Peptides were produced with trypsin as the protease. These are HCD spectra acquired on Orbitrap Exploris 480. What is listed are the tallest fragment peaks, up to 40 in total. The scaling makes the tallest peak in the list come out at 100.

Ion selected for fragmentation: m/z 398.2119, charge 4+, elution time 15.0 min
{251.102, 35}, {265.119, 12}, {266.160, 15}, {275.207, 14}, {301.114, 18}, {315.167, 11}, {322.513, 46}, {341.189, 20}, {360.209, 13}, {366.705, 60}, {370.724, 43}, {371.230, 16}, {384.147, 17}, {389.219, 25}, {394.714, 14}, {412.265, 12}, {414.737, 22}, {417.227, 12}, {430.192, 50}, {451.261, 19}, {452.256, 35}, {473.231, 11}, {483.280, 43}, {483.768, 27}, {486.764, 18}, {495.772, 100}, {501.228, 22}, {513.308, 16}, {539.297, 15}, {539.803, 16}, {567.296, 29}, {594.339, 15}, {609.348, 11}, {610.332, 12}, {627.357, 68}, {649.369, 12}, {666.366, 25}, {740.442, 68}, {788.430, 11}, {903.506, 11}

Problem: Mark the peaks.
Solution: {"y2 +KK": 275.207, "y3 +H": 412.265, "y4 +T": 513.308, "y5 +N": 627.357, "y6 +I": 740.442, "y6^2": 370.724, "y7 +Y": 903.506, "y7^2": 452.256, "y8^2 +S": 495.772, "b3 +TVN": 315.167, "b4 +D": 430.192, "b5 +A": 501.228, "y5-18": 609.348, "y5-17": 610.332, "y8-18^2": 486.764, "SY internal": 251.102, "HK internal": 266.160, "NDA internal": 301.114}

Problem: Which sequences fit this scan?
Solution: TVNDAVSYINTHKK [confident]

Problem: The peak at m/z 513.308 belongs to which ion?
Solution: The ion at m/z 513.308 is y4, corresponding to the last 4 residues (THKK), charge 1+.

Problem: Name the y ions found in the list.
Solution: y2, y3, y4, y5, y6, y7 and y8.

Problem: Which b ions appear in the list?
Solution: b3, b4 and b5.